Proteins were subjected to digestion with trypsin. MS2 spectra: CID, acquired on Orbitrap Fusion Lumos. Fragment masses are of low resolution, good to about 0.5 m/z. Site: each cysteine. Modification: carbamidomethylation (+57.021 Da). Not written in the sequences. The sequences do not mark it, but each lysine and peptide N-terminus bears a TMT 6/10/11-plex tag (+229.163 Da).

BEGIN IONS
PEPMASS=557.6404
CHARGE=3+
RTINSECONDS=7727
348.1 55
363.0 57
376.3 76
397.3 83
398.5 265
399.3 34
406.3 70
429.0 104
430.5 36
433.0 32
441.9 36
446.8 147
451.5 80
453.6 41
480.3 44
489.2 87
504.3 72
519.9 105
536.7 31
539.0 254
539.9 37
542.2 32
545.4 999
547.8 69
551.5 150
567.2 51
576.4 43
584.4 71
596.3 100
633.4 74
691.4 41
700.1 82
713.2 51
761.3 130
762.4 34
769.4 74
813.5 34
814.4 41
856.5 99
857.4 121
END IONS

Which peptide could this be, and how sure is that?
HLLMSVQESLER (prob. 0.99)

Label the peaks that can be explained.
b6-H2O++	446.8
y6	761.3
b7++	519.9
y10++	596.3
y5	633.4
y4	504.3
b8++	584.4
b2	480.3
y6 isotope	762.4

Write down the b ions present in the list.
b2, b7 and b8.

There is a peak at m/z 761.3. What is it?
It is y6 at m/z 761.3: the last 6 residues (QESLER), charge 1+.

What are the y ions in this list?
y4, y5, y6 and y10.